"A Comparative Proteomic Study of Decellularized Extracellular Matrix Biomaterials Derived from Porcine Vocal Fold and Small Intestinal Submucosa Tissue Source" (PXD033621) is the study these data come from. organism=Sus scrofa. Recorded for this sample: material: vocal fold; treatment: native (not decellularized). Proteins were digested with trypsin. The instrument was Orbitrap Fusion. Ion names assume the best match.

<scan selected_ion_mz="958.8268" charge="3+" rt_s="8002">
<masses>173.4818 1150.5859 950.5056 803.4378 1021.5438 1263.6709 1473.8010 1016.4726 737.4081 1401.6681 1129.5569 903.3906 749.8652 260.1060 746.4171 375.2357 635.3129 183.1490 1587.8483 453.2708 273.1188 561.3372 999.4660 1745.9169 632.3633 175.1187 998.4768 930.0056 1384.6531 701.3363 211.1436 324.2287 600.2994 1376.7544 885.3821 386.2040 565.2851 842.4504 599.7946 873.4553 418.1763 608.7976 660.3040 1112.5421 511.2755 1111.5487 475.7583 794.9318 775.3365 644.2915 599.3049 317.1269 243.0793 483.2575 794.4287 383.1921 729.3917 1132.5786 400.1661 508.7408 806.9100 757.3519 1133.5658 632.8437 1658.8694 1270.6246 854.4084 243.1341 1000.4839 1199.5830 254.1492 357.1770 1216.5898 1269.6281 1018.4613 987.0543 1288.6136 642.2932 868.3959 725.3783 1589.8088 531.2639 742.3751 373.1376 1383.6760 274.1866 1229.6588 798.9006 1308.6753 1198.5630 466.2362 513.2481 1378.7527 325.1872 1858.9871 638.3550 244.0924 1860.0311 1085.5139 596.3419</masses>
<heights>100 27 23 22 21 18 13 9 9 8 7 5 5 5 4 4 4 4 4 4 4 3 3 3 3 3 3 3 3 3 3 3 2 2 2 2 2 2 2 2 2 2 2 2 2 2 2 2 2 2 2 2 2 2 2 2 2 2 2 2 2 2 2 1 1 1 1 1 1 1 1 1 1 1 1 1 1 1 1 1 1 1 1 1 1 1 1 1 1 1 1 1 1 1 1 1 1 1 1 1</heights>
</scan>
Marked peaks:
y1	175.1187
y2	274.1866
y3	375.2357
y4	561.3372
y6	746.4171
y7	803.4378
y8	950.5056
y8(2+)	475.7583
y9	1021.5438
y9(2+)	511.2755
y10	1150.5859
y11	1263.6709
y12	1376.7544
y13	1473.8010
y13(2+)	737.4081
y14	1587.8483
y14(2+)	794.4287
y16	1745.9169
y16(2+)	873.4553
y17(2+)	930.0056
b2	260.1060
b3	317.1269
b4	418.1763
b5	531.2639
b6	660.3040
b7	775.3365
b8	903.3906
b9	1016.4726
b10	1129.5569
b11	1216.5898
b13	1401.6681
y6-NH3	729.3917
y10-H2O	1132.5786
y10-NH3	1133.5658
b2-NH3	243.0793
b4-H2O	400.1661
b5-H2O	513.2481
b6-H2O	642.2932
b8-H2O	885.3821
b10-H2O	1111.5487
b13-NH3	1384.6531
internal-PL-CO	183.1490
internal-PL	211.1436
internal-LE	243.1341
internal-DQ	244.0924
internal-SAN	273.1188
internal-PLL	324.2287
internal-NPL	325.1872
internal-DQI	357.1770
internal-EDQ	373.1376
internal-ISAN	386.2040
internal-PLLE	453.2708
y14(2+)+i	794.9318
ID: MQGTLEDQIISANPLLEAFGNAK[+58.0055]TVR (leaning)